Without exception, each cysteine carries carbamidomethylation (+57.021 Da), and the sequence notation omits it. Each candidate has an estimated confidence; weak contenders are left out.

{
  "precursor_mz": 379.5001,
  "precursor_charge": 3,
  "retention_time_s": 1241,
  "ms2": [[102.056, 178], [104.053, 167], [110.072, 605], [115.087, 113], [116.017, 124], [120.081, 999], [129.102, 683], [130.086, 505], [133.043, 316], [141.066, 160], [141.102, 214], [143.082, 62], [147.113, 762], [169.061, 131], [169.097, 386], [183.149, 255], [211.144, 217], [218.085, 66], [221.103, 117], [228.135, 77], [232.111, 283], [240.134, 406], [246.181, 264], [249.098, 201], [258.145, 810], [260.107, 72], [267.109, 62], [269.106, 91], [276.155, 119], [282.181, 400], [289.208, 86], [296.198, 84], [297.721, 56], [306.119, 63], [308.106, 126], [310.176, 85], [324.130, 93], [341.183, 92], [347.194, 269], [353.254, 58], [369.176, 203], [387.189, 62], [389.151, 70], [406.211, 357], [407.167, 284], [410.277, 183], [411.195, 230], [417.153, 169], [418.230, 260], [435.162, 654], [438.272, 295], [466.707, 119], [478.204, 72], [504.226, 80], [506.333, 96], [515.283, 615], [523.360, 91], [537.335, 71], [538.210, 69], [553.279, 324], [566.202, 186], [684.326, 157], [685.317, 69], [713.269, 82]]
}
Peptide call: EGEHMFCVK
Match confidence: high, 99%
Mods: only the fixed ones
Mass error: -0.5 ppm
Share of listed intensity explained: 54%
Bonds covered: 7 of 8
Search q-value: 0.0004
Organism: Salmo salar
Fragment matches: 147.113 = y1; 246.181 = y2; 406.211 = y3; 553.279 = y4; 684.326 = y5; 411.195 = y6++; 504.226 = y8++; 129.102 = y1-H2O; 130.086 = y1-NH3; 466.707 = y7-H2O++; 169.061 = b2-H2O; 435.162 = b4-H2O; 218.085 = b4-H2O++; 566.202 = b5-H2O; 713.269 = b6-H2O; 102.056 = a1; 232.111 = int CV-CO; 249.098 = int EH-H2O; 260.107 = int CV; 267.109 = int EH; 269.106 = int HM; 306.119 = int GEH-H2O; 308.106 = int FC; 324.130 = int GEH; 104.053 = immonium M; 110.072 = immonium H; 120.081 = immonium F; 133.043 = immonium C(cam)

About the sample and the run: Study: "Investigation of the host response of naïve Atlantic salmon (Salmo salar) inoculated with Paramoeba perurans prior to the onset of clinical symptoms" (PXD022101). The sample was prepared from Salmo salar. Sample conditions: material: blood serum. Protease used: trypsin. Instrument: Q Exactive (fragmentation by HCD).